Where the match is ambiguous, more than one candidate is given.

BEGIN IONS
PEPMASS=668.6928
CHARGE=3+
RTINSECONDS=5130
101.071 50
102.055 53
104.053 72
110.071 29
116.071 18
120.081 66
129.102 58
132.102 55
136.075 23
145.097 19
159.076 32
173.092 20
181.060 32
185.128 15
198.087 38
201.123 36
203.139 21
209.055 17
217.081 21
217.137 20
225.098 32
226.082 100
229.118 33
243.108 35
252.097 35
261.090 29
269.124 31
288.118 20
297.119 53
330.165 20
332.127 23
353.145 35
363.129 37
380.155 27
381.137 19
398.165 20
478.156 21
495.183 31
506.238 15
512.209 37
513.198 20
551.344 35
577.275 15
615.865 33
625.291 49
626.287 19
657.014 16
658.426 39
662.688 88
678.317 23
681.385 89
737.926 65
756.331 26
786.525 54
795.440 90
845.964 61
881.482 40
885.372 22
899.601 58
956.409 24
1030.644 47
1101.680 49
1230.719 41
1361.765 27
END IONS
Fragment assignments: a1 (101.071); immonium E (102.055); immonium M (104.053); y1 (132.102); int AT-28 (145.097); int SA (159.076); int AT (173.092); y2-18 (185.128); int DI-28 (201.123); y2 (203.139); int TD (217.081); b2-18 (225.098); b2-17 (226.082); int DI (229.118); b2 (243.108); int ME (261.090); int ATD (288.118); b3-17 (297.119); int TDI (330.165); int MEA (332.127); b4-17 (398.165); b5-18 (512.209); b5-17 (513.198); y10^2 (551.344); y11^2 (615.865); b6-18 (625.291); y6 (658.426); prec-18^3 (662.688); y12^2 (681.385); y13^2 (737.926); b7-18 (756.331); y7 (786.525); y14^2 (795.440); y15^2 (845.964); y16^2 (881.482); b8-18 (885.372); y8 (899.601); b9-18 (956.409); y9 (1030.644); y10 (1101.680); y11 (1230.719); y12 (1361.765)
Interpretation: QNATDIMEAMLKRLVSAL
How sure: firm
PTMs: none
Precursor mass error: +1.1 ppm
Observed mass: 2003.057 Da
Order not shown by the fragments: Q1-N2, R13-S16

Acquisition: The analysed material came from Homo sapiens. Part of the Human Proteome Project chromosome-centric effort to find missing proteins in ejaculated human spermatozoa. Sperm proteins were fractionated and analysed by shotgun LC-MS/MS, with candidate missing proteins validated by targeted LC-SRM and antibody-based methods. Sample details: material: ejaculated spermatozoa. Dissociation method: HCD.